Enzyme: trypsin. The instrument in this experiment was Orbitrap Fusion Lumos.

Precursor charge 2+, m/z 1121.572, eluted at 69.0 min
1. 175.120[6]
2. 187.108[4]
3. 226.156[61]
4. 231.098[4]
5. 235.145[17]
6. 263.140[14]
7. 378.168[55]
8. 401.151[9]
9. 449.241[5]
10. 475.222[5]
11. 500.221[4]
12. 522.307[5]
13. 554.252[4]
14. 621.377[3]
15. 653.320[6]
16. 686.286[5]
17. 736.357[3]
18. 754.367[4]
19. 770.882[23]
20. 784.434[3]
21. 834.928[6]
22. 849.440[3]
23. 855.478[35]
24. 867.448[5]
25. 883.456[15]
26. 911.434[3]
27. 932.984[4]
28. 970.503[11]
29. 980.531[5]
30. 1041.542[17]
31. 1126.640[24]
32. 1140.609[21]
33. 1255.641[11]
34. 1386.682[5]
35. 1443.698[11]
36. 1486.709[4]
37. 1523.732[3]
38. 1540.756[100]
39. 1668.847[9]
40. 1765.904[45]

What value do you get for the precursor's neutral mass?
Applying (m/z − 1.00728) × 2 yields 2241.129 Da.

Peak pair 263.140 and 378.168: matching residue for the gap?
Between the peaks lies a gap of 115.028, matching aspartate (D), for which the residue mass is 115.027.

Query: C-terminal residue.
Arginine (R)

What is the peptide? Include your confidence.
- YVDVPKPGMDVADAYVTFVR: confident, 99%

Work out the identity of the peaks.
175.120  y1
226.156  int(PK)
235.145  a2
263.140  b2
378.168  b3
401.151  int(PGMD)
500.221  int(PGMDV)
522.307  y4
621.377  y5
770.882  y14++
784.434  y6
834.928  y15++
855.478  y7
883.456  y16++
932.984  y17++
970.503  y8
1041.542  y9
1140.609  y10
1255.641  y11
1386.682  y12
1443.698  y13
1523.732  y14-NH3
1540.756  y14
1668.847  y15
1765.904  y16

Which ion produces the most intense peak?
The peak at m/z 1540.756 belongs to y14, i.e. the last 14 residues (PGMDVADAYVTFVR), charge 1+.

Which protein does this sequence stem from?
Calcium-dependent secretion activator 1 (CADPS, A0A6P9FFN8), residues 1252 to 1271.